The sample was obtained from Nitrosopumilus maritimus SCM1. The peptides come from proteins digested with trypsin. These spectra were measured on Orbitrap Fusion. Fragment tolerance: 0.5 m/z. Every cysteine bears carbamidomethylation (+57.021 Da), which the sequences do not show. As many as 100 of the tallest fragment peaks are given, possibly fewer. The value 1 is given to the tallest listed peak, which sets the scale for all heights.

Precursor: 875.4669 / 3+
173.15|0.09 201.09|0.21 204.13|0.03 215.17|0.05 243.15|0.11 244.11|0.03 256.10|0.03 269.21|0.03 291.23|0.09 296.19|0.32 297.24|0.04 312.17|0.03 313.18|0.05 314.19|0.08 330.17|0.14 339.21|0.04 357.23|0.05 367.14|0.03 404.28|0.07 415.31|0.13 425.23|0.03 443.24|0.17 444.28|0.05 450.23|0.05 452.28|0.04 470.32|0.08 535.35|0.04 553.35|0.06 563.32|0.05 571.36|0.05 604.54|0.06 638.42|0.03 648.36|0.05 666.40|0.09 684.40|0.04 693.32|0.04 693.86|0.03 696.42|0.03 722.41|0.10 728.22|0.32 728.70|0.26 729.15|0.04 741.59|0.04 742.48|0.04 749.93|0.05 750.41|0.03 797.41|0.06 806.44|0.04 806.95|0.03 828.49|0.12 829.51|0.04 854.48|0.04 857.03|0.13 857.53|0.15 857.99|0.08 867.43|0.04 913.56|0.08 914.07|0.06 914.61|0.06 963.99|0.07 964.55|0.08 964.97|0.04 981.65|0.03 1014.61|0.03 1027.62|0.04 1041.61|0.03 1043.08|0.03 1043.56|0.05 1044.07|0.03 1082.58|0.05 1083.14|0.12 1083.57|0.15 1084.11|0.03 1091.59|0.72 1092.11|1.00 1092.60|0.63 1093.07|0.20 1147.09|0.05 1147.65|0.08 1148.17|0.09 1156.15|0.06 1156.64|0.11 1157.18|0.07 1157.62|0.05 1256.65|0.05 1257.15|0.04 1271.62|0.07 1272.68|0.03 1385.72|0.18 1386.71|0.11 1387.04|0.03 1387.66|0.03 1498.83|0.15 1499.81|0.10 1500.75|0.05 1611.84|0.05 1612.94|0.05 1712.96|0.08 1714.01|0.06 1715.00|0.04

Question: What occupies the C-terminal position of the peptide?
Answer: That is lysine (K).

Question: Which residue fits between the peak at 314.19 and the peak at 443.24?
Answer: That is a gap of 129.05, so it matches glutamate (E) (residue mass 129.04).

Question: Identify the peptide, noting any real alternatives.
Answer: ISIEPGTTITIINDDNVSHSILSGK
P(correct): 0.99

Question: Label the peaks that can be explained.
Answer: [(173.15, "a2"), (201.09, "b2"), (204.13, "y2"), (291.23, "y3"), (296.19, "b3-18"), (314.19, "b3"), (404.28, "y4"), (425.23, "b4-18"), (443.24, "b4"), (444.28, "b4 isotope"), (604.54, "y6"), (693.32, "y13(2+)"), (722.41, "y21-18(3+) or y21-17(3+)"), (728.22, "y21(3+)"), (749.93, "y14(2+)"), (806.44, "y15(2+)"), (828.49, "y8"), (829.51, "y8 isotope"), (857.03, "y16(2+)"), (913.56, "y17(2+)"), (963.99, "y18(2+)"), (1014.61, "y19(2+)"), (1041.61, "y10"), (1043.08, "y20(2+)"), (1091.59, "y21(2+)"), (1156.15, "y22(2+)"), (1156.64, "y11"), (1271.62, "y12"), (1272.68, "y12 isotope"), (1385.72, "y13"), (1386.71, "y13 isotope"), (1498.83, "y14"), (1499.81, "y14 isotope"), (1611.84, "y15"), (1612.94, "y15 isotope"), (1712.96, "y16"), (1714.01, "y16 isotope")]

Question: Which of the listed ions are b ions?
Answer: b2, b3 and b4.

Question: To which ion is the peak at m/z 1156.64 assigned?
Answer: It is y11 at m/z 1156.64: the last 11 residues (DNVSHSILSGK), charge 1+.

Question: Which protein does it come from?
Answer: Blue (type 1) copper domain-containing protein (Nmar_0004, A9A4Z5), residues 204 to 228.